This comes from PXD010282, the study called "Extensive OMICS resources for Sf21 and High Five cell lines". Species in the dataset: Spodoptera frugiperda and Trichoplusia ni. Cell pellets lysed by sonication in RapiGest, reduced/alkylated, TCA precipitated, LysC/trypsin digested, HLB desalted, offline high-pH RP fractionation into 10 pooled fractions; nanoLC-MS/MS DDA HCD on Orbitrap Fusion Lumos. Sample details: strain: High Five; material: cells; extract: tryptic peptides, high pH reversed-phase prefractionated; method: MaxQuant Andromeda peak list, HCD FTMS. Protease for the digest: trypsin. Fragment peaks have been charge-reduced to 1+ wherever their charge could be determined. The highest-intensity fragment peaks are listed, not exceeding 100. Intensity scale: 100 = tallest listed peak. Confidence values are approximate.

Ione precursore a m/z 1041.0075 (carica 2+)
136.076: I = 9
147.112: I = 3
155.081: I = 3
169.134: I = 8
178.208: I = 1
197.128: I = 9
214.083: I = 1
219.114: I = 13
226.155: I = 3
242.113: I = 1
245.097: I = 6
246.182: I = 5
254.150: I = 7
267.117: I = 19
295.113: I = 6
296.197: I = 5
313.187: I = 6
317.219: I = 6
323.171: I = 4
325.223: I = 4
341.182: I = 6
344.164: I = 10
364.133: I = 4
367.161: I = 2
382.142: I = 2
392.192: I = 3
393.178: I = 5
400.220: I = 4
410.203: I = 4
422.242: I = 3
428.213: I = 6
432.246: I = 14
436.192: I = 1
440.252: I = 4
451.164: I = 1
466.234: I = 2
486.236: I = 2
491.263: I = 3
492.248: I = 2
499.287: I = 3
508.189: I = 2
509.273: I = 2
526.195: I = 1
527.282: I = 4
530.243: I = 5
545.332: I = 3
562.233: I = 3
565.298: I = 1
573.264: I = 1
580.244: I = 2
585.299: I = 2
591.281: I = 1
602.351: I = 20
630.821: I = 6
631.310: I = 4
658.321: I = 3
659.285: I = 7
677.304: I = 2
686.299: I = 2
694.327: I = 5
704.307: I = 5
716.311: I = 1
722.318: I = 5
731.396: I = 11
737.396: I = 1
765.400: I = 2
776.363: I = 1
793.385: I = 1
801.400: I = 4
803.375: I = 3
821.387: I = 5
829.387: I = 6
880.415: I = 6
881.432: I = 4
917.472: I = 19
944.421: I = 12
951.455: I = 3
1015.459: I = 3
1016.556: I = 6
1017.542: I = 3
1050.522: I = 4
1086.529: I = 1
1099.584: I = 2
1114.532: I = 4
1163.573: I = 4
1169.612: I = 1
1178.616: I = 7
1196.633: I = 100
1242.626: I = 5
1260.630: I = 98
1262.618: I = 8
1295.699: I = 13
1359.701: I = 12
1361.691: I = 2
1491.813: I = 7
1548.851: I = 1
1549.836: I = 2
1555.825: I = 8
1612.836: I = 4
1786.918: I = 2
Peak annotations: 147.112 [y1 +K], 246.182 [y2 +V], 317.219 [y3 +A], 432.246 [y4 +N[+0.9840]], 545.332 [y5 +L], 602.351 [y6 +G], 731.396 [y7 +E], 917.472 [y8 +W], 1016.556 [y9 +V], 1163.573 [y10 +M[+15.9949]], 1260.630 [y11 +P], 630.821 [y11 2+], 1359.701 [y12 +V], 1555.825 [y14 +PV], 1612.836 [y15 +G], 1786.918 [y17 +SS], 295.113 [b2 +YM], 382.142 [b3 +S], 526.195 [b5 +SG], 722.318 [b7 +PV], 821.387 [b8 +V], 1099.584 [y10-CH4SO], 1196.633 [y11-CH4SO], 1242.626 [y11-H2O], 1295.699 [y12-CH4SO], 1548.851 [y15-CH4SO], 364.133 [b3-H2O], 451.164 [b4-H2O], 508.189 [b5-H2O], 704.307 [b7-H2O], 803.375 [b8-H2O], 267.117 [a2], 694.327 [a7], 155.081 [internal-GP], 169.134 [internal-PV-CO], 197.128 [internal-PV], 242.113 [internal-SGP], 245.097 [internal-PM[+15.9949]], 254.150 [internal-GPV], 296.197 [internal-PVV], 341.182 [internal-SGPV], 344.164 [internal-VPM[+15.9949]], 486.236 [internal-WEGL], 530.243 [internal-PM[+15.9949]VW], 562.233 [internal-M[+15.9949]VWE], 659.285 [internal-PM[+15.9949]VWE], 716.311 [internal-PM[+15.9949]VWEG], 136.076 [immonium Y]
Interpretation: YMSSGPVVPM[+15.9949]VWEGLN[+0.9840]AVK
Probability: 98%
Also possible: none
Precursor mass error: -0.2 ppm; Intensity explained: 73%; Cleavages seen: 16 of 18; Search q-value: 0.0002; Residues the ladder does not order: Y1-M2, P6-V7